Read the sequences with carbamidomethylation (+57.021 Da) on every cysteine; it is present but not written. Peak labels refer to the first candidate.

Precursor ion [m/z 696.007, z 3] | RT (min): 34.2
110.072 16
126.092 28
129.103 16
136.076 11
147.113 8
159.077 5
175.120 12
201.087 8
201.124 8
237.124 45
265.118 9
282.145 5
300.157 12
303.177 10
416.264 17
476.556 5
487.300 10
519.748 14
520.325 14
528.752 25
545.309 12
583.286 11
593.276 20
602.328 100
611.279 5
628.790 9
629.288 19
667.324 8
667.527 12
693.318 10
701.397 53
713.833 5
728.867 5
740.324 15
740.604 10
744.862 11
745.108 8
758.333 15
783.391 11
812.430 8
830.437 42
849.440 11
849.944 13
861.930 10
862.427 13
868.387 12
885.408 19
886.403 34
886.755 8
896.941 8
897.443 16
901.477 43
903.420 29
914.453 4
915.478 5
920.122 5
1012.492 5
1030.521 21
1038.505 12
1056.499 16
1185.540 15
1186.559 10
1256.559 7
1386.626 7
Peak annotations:
y1	175.12
y2	303.18
y3	416.26
y4	545.31
y5	602.33
y6	701.40
y7	830.44
y8	901.48
y9	1030.52
y15++	914.45
b5	629.29
b6	758.33
b7	886.40
b8	1056.50
b8++	528.75
b9	1185.54
b9++	593.28
b10	1256.56
b10++	628.79
b11++	693.32
y7-H2O	812.43
b5-H2O	611.28
b6-H2O	740.32
b7-H2O	868.39
b8-H2O	1038.51
b8-H2O++	519.75
EA internal	201.09
K(ac)E-H2O internal	282.15
K(ac)E internal	300.16
imm(K(ac)-NH3)	126.09
Assignment: EEDRVEQK(ac)EAEVGELQR
Estimated confidence: 99%
Formula: C85H140N26O35
Calculated monoisotopic mass: 2084.9974 Da
Explained intensity: 61%
Backbone bonds with an ion: 13 of 16

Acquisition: Sample source (organism): Homo sapiens. The proteins had been digested by trypsin. Dissociation method: HCD.